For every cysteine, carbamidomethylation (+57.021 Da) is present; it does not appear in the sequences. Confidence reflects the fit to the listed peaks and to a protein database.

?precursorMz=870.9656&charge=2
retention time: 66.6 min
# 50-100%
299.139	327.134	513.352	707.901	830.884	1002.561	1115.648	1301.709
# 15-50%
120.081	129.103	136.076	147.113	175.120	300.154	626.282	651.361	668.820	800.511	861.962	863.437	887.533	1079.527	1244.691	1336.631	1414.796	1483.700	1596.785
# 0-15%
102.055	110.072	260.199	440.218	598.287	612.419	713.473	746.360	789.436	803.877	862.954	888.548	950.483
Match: YYIGEIDSSTVPLKR - confident
Modifications: none
Precursor mass error: +4.2 ppm
Share of listed intensity explained: 69%
Bond coverage: 12 of 14
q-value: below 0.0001
Order not fixed by the main ion series: P12-K14
Peak assignments: Imm-E (102.055), Imm-Y (136.076), y1 (175.120), a2 (299.139), internal IGE (300.154), b2 (327.134), b3 (440.218), y4 (513.352), a5 (598.287), y5 (612.419), b5 (626.282), y12(2+) (651.361), y13(2+) (707.901), y6 (713.473), y14(2+) (789.436), y7 (800.511), precursor-H2O(2+) (861.962), y8 (887.533), y9 (1002.561), y10 (1115.648), y11 (1244.691), y12 (1301.709), y13 (1414.796)
Likely interfering peptide: RFYLAGNQEQEFLK (2+, m/z 871.94): y1 (147.113), y2 (260.199), b8 (950.483), b9 (1079.527), b11 (1336.631), b12 (1483.700), b13 (1596.785)

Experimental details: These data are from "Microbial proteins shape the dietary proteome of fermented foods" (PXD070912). Recorded for this sample: material: tempeh; extract: SDS lysate, S-Trap tryptic peptides. Proteolytic enzyme: trypsin. The mass spectrometer used was Orbitrap Exploris 480, with HCD as the fragmentation method.